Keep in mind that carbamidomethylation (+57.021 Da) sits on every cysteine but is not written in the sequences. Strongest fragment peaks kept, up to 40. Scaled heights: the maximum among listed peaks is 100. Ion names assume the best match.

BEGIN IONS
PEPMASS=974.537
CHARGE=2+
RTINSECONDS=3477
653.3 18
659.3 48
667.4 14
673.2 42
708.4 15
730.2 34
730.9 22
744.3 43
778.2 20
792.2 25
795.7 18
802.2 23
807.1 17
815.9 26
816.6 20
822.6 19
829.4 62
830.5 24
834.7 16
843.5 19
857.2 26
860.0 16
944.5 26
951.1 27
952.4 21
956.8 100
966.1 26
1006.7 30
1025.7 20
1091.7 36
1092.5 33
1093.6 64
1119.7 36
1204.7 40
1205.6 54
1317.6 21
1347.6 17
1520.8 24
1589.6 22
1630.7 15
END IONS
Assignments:
- y7, 829.4
- y8 +D, 944.5
- y9 +F, 1091.7
- y10 +L, 1204.7
- y11 +L, 1317.6
- y11++, 659.3
- y14 +PTD, 1630.7
- y14++, 815.9
- b7, 744.3
- b8 +L, 857.2
- b10 +FD, 1119.7
- b14, 1589.6
- y14-H2O++, 807.1
- y7 isotope, 830.5
Candidate: GMEPTDLLFDPLFIVIK
How sure: 0.90
Mods: none
Theoretical neutral mass: 1947.0427 Da
Intensity explained: 37%
Backbone bonds with an ion: 7 of 16
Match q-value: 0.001
Order not fixed by the main ion series: G1-E3, P4-D6, P11-I14, V15-K17

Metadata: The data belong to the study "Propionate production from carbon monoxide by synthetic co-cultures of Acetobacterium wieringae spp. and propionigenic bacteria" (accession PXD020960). Species listed for the study: Acetobacterium wieringae and Anaerotignum neopropionicum DSM 3847. Cell pellets lysed in SDS buffer with sonication; 60 µg protein run shortly on SDS-PAGE, lane cut into four slices, reduced, alkylated, in-gel trypsin digested, C18 cleanup; nanoLC C18 reversed phase, LTQ-Orbitrap XL positive mode, data-dependent CID MS/MS, label-free quantitation. The sample: strain: Acetobacterium wieringae strain JM + Anaerotignum neopropionicum DSM 3847; material: cell pellet; treatment: carbon monoxide with 20 mM acetate; medium: basal medium with 1 mM formate, 0.1 g/L yeast extract, 20 mM acetate, CO/N2/CO2 (50:30:20) headspace; time: day 4; extract: SDS lysate, in-gel trypsin digest; fraction: gel slice 2. Proteins were digested with trypsin. These are CID spectra. The fragment scans are low resolution (about ±0.5 m/z).